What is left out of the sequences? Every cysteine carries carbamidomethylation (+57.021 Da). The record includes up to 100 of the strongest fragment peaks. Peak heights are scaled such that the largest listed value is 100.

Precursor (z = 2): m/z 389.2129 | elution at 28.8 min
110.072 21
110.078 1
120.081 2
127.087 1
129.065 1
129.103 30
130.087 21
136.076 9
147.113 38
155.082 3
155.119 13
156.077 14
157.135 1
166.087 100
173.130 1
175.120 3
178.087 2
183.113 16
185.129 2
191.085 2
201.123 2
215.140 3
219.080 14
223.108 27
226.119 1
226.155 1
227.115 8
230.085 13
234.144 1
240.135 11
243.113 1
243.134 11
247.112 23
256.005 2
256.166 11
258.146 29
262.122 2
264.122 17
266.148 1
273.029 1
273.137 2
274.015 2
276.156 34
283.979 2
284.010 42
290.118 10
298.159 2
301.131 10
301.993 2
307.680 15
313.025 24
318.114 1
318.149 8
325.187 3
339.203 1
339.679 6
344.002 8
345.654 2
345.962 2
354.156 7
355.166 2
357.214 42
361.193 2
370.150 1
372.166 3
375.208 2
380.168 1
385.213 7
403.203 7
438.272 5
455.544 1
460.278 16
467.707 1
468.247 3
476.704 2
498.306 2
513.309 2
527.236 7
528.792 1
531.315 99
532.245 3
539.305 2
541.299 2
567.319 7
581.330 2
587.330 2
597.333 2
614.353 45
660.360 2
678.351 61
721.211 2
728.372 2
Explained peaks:
129.103,y1-H2O
130.087,y1-NH3
147.113,y1
183.113,b2-CH4SO
247.112,b2
256.166,int. AAI
258.146,y2-H2O
276.156,y2
290.118,int. M[+15.9949]AA
307.680,y6-CH4SO++
318.149,b3
325.187,b4-CH4SO
339.679,y6++
357.214,precursor-CH4SO++
403.203,int. M[+15.9949]AAI
438.272,b5-CH4SO
460.278,y4
513.309,y5-H2O
531.315,y5
567.319,b6-CH4SO
614.353,y6-CH4SO
678.351,y6
Likeliest peptide: VM[+15.9949]AAIEK, probability 0.98
Modifications: oxidation on M2 | Molecular formula: C33H60N8O11S | Calculated monoisotopic mass: 776.4102 Da | Intensity explained: 54% | Backbone bonds with an ion: 5 of 6

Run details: The sample under study is from Homo sapiens. enzyme=trypsin. Fragmented by HCD.